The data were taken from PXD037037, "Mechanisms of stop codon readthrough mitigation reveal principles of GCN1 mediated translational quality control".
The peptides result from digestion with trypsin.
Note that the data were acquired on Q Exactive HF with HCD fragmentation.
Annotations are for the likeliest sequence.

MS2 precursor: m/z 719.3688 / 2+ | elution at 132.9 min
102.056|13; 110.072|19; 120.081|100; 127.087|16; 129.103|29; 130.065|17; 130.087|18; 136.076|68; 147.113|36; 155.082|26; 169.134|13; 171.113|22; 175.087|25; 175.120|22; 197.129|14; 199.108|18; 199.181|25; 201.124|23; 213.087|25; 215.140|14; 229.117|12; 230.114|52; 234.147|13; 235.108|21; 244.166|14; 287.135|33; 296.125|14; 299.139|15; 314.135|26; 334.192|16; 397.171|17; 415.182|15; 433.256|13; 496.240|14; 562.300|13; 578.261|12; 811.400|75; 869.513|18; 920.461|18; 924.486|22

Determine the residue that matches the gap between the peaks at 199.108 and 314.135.
Observed 115.027, residue mass 115.027, matched to aspartate (D).

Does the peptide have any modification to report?
No, there is none to report.

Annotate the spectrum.
  147.11 y1 +K
  234.15 y2 +S
  811.40 y7
  924.49 y8 +I
  199.11 b2 +TP
  314.14 b3 +D
  415.18 b4 +T
  129.10 y1-H2O
  130.09 y1-NH3
  296.13 b3-H2O
  397.17 b4-H2O
  496.24 b5-H2O
  171.11 a2
  578.26 internal-PFGFE
  102.06 Imm-E
  120.08 Imm-F

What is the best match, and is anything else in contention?
TPDTVIPFGFESK, 0.99